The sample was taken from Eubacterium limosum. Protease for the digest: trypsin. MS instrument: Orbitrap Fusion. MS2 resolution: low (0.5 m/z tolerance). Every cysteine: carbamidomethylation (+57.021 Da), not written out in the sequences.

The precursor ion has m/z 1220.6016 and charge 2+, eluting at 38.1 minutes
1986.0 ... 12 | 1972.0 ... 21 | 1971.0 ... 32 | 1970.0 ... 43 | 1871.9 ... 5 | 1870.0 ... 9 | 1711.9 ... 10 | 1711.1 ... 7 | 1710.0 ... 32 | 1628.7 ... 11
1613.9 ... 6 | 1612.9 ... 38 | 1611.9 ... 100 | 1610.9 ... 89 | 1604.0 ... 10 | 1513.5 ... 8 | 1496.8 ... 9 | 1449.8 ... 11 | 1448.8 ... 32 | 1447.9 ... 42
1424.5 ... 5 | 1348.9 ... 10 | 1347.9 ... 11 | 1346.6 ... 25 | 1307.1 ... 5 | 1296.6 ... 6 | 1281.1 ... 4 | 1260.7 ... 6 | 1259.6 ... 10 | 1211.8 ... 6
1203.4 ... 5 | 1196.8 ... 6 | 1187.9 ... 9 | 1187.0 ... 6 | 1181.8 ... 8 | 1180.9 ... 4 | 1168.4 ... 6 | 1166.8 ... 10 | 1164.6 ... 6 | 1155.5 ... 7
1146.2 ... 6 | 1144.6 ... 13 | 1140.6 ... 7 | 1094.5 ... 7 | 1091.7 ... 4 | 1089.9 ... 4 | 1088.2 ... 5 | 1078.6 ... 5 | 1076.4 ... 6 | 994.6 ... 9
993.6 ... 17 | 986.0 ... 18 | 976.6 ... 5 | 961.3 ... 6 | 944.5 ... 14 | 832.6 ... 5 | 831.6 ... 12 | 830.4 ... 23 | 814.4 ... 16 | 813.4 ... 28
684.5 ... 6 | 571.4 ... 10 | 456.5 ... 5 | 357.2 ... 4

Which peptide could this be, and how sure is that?
GIEGNPYVYTSDSLMELDVLPK, probability 99%

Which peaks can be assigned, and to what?
1611.9 (y14 M+1) | 1610.9 (y14) | 1970.0 (y17) | 1447.9 (y13) | 1448.8 (y13 M+1) | 1710.0 (y15) | 1971.0 (y17 M+1) | 813.4 (y7 or b8-NH3) | 1346.6 (y12) | 830.4 (b8) | 986.0 (y17++) | 993.6 (b9) | 944.5 (y8) | 1144.6 (y10) | 831.6 (b8 M+1) | 1259.6 (y11) | 571.4 (y5) | 994.6 (b9 M+1) | 1870.0 (b17) | 1496.8 (b14) | 1094.5 (b10) | 1711.1 (y15 M+1) | 684.5 (y6) | 1164.6 (b11-NH3) | 1211.8 (prec-H2O++) | 1260.7 (y11 M+1) | 1076.4 (b10-H2O) | 1296.6 (b12) | 456.5 (y4)

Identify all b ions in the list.
b8, b9, b10, b12, b14 and b17.

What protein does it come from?
Pyridine nucleotide-disulfide oxidoreductase (B2M23_07650, A0AAC9QTB7), residues 150 to 171; it is shared, with other genes numbering 2.

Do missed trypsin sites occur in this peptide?
No, none.